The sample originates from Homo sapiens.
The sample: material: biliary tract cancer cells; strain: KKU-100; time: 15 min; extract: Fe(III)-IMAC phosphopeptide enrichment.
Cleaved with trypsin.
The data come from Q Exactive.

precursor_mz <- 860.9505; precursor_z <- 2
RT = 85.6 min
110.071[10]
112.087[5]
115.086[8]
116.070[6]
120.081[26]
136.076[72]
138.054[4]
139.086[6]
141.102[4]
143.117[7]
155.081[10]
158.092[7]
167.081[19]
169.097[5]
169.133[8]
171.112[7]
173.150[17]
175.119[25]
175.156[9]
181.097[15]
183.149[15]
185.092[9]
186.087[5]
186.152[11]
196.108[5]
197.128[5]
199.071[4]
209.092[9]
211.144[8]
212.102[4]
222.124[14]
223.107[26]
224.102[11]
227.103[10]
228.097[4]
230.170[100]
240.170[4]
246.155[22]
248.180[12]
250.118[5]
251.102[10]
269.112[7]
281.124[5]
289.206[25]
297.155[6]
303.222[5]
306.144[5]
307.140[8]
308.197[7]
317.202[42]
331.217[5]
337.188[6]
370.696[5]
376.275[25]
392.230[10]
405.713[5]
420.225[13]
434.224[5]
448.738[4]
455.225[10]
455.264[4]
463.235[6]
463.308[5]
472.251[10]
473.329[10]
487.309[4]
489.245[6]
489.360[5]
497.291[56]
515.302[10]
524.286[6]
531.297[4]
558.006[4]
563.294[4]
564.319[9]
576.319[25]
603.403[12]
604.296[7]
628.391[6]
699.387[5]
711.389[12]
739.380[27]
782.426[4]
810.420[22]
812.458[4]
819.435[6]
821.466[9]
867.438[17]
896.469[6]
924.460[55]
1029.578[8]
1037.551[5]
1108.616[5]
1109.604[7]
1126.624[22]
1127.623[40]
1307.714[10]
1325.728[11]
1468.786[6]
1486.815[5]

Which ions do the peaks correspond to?
175.119 y1
246.155 y2
472.251 y4
819.435 y7
1029.578 y9
1126.624 y10
317.202 b1
158.092 y1-NH3
455.225 y4-NH3
1108.616 y10-H2O
1109.604 y10-NH3
497.291 b3-H3PO4
289.206 a1
308.197 int(PPL)
455.264 int(PPLF)
112.087 immonium R-NH3
120.081 immonium F
230.170 intact tag

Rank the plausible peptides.
[TMT6plex]-SPT[Phospho]PPLFSLPEAR
Estimated probability: 99%